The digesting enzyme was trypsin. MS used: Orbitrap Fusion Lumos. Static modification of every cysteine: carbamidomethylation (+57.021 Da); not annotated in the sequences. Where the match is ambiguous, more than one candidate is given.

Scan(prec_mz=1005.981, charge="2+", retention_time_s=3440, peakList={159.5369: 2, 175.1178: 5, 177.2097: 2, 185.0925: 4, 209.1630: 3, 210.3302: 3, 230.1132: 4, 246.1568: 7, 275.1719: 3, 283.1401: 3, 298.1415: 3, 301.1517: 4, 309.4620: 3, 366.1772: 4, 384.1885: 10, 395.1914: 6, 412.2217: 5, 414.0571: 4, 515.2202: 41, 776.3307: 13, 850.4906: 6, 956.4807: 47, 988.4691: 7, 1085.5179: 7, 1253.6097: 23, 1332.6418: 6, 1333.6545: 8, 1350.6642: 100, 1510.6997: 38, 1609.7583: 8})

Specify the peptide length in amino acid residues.
Peptide length = 20 residues.

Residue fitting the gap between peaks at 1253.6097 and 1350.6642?
A difference of 97.0545 is observed; it matches proline (P), residue mass 97.0528.

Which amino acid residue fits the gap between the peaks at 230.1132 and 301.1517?
The gap is 71.0385, which matches alanine (A), residue mass 71.0371.

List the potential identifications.
  TGAATVCPPAEPSPNVSEAR: near certain

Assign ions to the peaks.
1350.6642,y(13)
956.4807,y(9)
1510.6997,y(14)
1253.6097,y(12)
384.1885,b(5)-H2O
1609.7583,y(15)
1333.6545,y(13)-NH3
1085.5179,y(10)
246.1568,y(2)
395.1914,internal PPAE
1332.6418,y(13)-H2O
175.1178,y(1)
301.1517,b(4)
185.0925,internal PS
230.1132,b(3)
283.1401,b(4)-H2O
298.1415,internal PAE

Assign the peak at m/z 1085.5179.
The peak at m/z 1085.5179 is the ion y(10), which here means the last 10 residues (EPSPNVSEAR), charge 1+.

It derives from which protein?
Uncharacterized protein (g.33576, A0A1B6GL70, Cuerna arida), residues 227 to 246.

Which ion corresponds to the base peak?
The ion y(13) accounts for m/z 1350.6642: the last 13 residues (PPAEPSPNVSEAR), charge 1+.